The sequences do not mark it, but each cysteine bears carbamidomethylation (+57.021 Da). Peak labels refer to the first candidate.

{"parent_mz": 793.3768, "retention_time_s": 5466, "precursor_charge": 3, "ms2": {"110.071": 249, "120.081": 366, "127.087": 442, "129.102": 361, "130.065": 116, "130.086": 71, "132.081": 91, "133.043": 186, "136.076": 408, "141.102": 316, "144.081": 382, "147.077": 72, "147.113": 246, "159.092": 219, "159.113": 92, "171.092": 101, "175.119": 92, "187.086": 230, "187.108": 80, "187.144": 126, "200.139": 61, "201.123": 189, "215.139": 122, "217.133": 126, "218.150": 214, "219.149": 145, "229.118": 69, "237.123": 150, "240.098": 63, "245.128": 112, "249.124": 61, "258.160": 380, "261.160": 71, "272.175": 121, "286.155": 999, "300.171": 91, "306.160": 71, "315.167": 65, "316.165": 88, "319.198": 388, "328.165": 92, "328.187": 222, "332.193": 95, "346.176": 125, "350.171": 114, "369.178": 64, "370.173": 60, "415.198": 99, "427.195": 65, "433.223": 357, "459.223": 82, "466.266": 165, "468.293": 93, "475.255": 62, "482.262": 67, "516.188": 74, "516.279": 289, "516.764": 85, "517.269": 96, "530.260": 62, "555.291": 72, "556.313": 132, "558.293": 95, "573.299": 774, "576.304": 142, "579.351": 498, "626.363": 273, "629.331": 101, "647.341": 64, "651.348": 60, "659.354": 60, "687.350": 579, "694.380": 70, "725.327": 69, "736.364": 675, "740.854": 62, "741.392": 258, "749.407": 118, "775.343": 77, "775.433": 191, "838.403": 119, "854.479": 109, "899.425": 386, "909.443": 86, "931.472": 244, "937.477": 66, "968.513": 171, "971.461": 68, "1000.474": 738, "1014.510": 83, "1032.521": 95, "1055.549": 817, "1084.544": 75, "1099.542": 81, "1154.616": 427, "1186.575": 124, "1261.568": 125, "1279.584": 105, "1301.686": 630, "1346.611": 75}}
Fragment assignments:
120.08: imm F
129.10: y1-H2O
130.09: y1-NH3
133.04: imm C(cam)
136.08: imm Y
147.11: y1
200.14: b2
315.17: b3
328.17: int PFT-H2O
332.19: y3
346.18: int PFT
370.17: int PSGQ
516.28: y5
516.76: b9^2
517.27: b9^2 13C
555.29: y6-H2O
556.31: b5
573.30: y6
659.35: a6
687.35: b6
736.36: y7
899.43: y8
931.47: b8
1000.47: y9
1014.51: b9-H2O
1032.52: b9
1099.54: y10
1186.58: y11
1261.57: b11-H2O
1279.58: b11
1346.61: y12
Top candidate: KADIQMPFTCSVTYYGPSGQK
Match confidence: confident
Calculated mass: 2377.1083 Da
Mass error: +0.1 ppm
Intensity explained: 36%
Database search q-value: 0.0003
Measured neutral mass: 2377.109 Da
Specificity: one end was not made by the enzyme

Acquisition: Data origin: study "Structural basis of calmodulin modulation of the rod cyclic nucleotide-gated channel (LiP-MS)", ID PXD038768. The sample was taken from Bos taurus. Proteins were digested with trypsin. The measurements used Orbitrap Exploris 480 as the mass spectrometer and HCD for fragmentation.